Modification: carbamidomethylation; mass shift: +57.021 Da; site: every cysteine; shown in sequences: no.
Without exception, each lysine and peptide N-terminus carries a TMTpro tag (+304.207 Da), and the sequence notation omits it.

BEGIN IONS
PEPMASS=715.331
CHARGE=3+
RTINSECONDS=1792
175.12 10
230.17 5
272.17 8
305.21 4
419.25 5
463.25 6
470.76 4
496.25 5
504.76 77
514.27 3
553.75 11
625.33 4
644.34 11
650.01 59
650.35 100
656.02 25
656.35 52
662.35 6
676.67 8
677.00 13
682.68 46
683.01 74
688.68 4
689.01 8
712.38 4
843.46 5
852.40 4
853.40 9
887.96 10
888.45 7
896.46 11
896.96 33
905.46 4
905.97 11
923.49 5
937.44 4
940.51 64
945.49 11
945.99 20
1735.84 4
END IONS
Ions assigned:
940.51	y9
553.75	b7-H3PO4++
175.12	y1
463.25	b6-H3PO4++
662.35	y13-H3PO4++
843.46	y8
923.49	y9-NH3
419.25	b1
470.76	y9++
305.21	tag ion
625.33	b3-H3PO4
Leading candidate: NHS(+79.97)GSRT(+79.97)PPVALNSSR, 0.75 or NHS(+79.97)GS(+79.97)RTPPVALNSSR, 0.10
Same sequence; the site is what is uncertain.

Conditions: Species in the dataset: Homo sapiens and Bos taurus. Enzymatic digestion was performed using trypsin. Fragmentation was carried out by HCD, with Orbitrap Ascend as the instrument.